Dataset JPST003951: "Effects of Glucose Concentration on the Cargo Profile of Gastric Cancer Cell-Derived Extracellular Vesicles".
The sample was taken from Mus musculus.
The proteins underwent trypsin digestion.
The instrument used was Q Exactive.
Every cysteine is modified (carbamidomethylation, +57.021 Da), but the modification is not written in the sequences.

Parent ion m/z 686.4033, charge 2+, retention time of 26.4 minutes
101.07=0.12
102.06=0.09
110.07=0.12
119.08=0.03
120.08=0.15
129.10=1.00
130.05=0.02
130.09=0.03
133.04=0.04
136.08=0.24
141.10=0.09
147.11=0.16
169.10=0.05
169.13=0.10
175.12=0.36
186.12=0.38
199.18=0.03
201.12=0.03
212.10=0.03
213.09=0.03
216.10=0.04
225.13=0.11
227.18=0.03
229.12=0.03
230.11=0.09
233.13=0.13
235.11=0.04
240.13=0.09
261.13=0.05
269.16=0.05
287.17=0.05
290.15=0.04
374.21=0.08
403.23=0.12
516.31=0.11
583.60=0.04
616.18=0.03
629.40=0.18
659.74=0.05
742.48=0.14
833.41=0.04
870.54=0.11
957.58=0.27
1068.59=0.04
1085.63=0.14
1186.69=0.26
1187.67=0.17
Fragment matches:
101.07,Imm-Q
169.10,b2-NH3
175.12,y1
186.12,b2
199.18,int LL-CO
201.12,int ID-CO
212.10,int TQ-H2O
216.10,int QS
227.18,int LL
229.12,int ID
230.11,int TQ
269.16,b3-H2O
287.17,b3
290.15,y2
403.23,y3
516.31,y4
629.40,y5
742.48,y6
870.54,y7
957.58,y8
1085.63,y9
1186.69,y10
First choice: GKTQSQLLIIDR
Conf.: 0.99
Modified residues: none | Elemental formula: C59H106N18O19 | Calculated mass: 1370.7882 Da | Matched intensity: 47% | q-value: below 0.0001 | Neutral mass: 1370.792 Da | Order taken from the database: G1-K2